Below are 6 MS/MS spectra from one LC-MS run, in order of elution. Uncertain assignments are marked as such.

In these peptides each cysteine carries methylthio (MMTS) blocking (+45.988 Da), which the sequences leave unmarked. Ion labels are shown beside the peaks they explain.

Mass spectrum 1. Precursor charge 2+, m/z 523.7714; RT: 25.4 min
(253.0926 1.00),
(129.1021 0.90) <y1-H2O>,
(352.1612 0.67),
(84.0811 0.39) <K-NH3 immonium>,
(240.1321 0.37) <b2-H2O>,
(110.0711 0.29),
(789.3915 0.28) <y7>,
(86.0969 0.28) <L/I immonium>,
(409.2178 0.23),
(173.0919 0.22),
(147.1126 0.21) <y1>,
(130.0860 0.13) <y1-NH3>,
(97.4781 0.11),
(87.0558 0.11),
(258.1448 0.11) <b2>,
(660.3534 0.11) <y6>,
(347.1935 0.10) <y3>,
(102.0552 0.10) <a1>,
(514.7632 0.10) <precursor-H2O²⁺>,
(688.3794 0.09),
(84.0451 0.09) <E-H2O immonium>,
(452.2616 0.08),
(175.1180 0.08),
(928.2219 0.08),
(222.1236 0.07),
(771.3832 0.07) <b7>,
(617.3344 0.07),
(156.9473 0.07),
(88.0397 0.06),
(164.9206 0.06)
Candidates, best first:
1) EKEALEAEK, 0.99
Cleavages seen: 5 of 8
Species: Saccharomyces cerevisiae

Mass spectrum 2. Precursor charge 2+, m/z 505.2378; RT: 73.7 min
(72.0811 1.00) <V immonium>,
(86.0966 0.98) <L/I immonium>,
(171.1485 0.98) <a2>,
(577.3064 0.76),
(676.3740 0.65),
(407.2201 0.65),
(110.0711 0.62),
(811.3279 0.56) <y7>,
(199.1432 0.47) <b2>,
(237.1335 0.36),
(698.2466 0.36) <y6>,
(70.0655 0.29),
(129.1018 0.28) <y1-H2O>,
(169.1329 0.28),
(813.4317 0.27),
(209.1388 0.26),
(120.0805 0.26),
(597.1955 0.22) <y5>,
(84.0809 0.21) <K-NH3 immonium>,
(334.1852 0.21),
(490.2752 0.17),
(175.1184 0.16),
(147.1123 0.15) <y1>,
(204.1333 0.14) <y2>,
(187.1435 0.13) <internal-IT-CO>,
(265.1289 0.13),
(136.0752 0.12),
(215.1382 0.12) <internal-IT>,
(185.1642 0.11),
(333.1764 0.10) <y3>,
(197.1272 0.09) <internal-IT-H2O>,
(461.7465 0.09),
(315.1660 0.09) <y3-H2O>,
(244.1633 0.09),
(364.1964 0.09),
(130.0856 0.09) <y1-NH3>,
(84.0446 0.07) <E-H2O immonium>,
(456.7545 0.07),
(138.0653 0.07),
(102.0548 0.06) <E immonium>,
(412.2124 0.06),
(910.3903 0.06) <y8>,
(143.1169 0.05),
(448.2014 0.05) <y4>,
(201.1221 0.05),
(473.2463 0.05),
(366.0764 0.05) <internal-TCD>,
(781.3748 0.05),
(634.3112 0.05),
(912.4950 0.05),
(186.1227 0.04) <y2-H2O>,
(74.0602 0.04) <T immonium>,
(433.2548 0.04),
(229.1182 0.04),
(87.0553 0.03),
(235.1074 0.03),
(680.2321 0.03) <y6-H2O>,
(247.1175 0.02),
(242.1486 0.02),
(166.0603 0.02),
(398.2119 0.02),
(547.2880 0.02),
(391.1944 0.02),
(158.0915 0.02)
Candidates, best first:
1) VVITCDEGK, 0.99
Cleavages seen: 8 of 8
Species: Saccharomyces cerevisiae

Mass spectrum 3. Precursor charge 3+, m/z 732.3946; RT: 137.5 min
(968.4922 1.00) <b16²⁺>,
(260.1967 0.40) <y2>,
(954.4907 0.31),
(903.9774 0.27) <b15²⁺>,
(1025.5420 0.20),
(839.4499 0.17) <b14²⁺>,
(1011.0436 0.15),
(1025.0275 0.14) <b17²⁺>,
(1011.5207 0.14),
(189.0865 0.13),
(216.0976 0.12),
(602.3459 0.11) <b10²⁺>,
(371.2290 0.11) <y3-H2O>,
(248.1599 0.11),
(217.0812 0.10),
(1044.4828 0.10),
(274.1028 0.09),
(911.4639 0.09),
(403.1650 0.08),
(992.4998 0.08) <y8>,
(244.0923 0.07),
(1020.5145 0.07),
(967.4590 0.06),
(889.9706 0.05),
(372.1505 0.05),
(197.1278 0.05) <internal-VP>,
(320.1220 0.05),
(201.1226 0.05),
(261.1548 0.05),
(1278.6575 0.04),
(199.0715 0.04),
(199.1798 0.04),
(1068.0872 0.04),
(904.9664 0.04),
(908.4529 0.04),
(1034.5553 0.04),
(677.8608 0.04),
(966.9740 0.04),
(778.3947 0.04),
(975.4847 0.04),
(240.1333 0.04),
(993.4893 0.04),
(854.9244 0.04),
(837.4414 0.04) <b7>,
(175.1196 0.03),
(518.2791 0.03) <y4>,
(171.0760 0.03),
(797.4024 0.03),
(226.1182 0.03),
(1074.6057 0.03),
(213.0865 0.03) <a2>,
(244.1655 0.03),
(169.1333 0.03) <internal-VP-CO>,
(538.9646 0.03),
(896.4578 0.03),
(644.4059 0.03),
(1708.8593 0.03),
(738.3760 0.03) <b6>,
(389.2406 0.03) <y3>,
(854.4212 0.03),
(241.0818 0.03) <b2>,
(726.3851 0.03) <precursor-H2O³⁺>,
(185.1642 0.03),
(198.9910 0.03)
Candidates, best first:
1) (pyro)-QEIIDRVPLRPFTEEEIK, 0.90
Cleavages seen: 8 of 17
Species: Saccharomyces cerevisiae

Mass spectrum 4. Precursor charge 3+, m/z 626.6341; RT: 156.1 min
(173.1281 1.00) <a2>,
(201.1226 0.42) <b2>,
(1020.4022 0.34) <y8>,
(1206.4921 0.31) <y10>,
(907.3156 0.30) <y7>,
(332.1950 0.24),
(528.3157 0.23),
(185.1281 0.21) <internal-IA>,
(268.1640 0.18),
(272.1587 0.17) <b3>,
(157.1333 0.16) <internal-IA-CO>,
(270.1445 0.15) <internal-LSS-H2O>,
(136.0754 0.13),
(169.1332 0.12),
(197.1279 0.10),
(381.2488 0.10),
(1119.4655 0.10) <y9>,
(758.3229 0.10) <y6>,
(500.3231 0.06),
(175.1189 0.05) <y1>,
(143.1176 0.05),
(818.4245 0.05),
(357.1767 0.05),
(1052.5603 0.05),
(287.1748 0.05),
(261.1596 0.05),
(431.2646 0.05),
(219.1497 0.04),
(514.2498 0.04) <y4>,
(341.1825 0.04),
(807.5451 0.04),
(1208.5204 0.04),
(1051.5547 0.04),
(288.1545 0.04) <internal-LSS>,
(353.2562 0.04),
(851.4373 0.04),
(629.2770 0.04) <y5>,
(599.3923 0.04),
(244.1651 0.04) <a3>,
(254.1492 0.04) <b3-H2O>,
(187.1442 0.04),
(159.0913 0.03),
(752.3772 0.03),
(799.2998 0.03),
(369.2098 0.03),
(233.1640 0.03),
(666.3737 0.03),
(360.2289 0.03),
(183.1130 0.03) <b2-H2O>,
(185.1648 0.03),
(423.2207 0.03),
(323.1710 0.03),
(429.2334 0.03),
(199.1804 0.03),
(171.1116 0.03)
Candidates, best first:
1) SIALSSISVLCEDAHMR, 0.99
Cleavages seen: 10 of 16
Species: Saccharomyces cerevisiae

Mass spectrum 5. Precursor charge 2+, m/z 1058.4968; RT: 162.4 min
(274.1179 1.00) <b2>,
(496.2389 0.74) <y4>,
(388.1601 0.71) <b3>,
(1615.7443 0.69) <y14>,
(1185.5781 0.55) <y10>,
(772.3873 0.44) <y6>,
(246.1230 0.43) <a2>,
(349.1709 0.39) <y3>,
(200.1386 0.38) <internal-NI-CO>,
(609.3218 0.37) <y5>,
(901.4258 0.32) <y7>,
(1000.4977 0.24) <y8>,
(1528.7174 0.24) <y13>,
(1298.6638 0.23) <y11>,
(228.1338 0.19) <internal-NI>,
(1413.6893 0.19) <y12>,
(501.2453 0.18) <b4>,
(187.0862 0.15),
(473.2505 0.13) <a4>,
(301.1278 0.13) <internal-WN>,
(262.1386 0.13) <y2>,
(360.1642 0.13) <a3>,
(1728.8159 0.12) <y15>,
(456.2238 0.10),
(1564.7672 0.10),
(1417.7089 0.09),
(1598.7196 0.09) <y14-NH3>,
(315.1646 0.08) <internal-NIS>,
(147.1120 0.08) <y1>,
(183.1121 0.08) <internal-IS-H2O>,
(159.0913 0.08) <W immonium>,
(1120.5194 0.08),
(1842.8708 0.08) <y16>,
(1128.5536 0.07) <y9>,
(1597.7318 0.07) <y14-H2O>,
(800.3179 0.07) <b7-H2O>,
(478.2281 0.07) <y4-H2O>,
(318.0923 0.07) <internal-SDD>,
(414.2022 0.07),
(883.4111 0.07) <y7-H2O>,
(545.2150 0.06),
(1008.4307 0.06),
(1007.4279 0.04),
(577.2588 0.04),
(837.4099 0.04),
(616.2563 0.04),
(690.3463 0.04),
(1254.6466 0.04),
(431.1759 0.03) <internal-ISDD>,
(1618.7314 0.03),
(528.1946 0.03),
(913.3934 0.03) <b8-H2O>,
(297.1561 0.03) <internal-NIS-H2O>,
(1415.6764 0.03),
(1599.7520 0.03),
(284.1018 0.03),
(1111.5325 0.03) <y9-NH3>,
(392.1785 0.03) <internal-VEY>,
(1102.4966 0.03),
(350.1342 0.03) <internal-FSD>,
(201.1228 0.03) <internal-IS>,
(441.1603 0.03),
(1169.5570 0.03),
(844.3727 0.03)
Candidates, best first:
1) SWNISDDLGQVEYIFSDK, 0.99
Cleavages seen: 16 of 17
Species: Saccharomyces cerevisiae

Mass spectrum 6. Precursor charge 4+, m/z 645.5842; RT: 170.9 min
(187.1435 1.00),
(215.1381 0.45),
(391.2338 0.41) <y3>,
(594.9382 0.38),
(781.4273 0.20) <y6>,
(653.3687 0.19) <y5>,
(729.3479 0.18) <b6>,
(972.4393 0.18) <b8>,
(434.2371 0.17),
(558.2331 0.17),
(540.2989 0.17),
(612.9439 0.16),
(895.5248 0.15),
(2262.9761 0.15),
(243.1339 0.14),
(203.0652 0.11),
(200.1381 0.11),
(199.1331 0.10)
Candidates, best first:
1) KPM(ox)NEIENLEALASEIQYVMLK, 0.60

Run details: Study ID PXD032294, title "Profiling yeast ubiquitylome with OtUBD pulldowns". The sample was taken from Saccharomyces cerevisiae. Conditions of this sample: material: whole cell lysate, affinity pulldown eluate; medium: YPD; time: mid-exponential phase. Digest: trypsin. Instrument of acquisition: Q Exactive.